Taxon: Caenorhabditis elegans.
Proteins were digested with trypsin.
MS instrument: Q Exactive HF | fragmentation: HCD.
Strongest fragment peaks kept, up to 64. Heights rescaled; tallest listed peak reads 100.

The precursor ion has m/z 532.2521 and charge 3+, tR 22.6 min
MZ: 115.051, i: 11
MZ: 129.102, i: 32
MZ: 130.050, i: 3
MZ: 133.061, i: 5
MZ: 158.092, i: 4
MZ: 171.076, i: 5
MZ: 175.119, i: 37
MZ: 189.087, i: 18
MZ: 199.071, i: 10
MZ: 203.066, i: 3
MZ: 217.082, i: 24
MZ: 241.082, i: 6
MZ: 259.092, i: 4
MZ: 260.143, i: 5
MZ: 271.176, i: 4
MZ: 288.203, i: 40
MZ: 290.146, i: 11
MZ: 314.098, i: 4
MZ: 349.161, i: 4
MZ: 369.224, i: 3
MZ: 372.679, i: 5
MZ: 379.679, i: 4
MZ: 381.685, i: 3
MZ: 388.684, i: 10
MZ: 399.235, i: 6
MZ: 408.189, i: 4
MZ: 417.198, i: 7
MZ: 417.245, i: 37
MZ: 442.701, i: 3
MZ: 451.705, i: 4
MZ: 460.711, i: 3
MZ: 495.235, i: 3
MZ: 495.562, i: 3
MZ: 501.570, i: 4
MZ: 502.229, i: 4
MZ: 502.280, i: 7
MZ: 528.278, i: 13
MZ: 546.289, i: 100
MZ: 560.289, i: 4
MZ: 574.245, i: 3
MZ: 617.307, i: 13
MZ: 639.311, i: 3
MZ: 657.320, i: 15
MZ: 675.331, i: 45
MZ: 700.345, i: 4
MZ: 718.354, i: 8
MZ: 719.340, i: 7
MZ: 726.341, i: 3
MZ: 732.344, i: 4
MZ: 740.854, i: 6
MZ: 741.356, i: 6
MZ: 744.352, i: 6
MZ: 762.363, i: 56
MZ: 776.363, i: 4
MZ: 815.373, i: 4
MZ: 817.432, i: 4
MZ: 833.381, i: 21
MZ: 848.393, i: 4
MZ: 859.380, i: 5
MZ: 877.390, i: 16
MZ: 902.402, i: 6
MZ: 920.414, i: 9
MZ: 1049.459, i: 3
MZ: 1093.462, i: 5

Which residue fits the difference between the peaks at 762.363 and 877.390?
The residue mass of aspartate (D) is 115.027, which matches the gap of 115.027.

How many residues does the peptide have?
12 residues in total.

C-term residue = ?
R, that is, arginine.

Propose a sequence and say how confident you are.
KMK[+114.0429]DTDSEEEIR
Confidence: 99%
Other candidates: none close

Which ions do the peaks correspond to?
546.29: y4 | 762.36: y6 | 675.33: y5 | 288.20: y2 | 175.12: y1 | 417.25: y3 | 217.08: int. DT | 833.38: b6 | 189.09: int. DT-CO | 877.39: y7 | 657.32: y5-H2O | 528.28: y4-H2O | 617.31: b4 | 199.07: int. DT-H2O | 920.41: b7 | 718.35: b5 | 417.20: b6++ | 502.28: b3 | 902.40: b7-H2O | 241.08: int. EE-H2O | 399.24: y3-H2O | 744.35: y6-H2O | 859.38: y7-H2O | 372.68: y6-H2O++ | 260.14: b2 | 1093.46: y9 | 271.18: y2-NH3 | 259.09: int. EE | 408.19: b6-H2O++ | 451.71: b7-H2O++ | 700.35: b5-H2O | 815.37: b6-H2O | 158.09: y1-NH3 | 1049.46: b8 | 381.69: y6++ | 460.71: b7++ | 574.25: int. K[+114.0429]DTD | 203.07: int. DS

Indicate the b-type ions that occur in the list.
b2, b3, b4, b5, b6, b7 and b8.

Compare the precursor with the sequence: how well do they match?
Computed m/z 532.2508, giving +2.5 ppm error.

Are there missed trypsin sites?
Number missed: 1, directly after K1.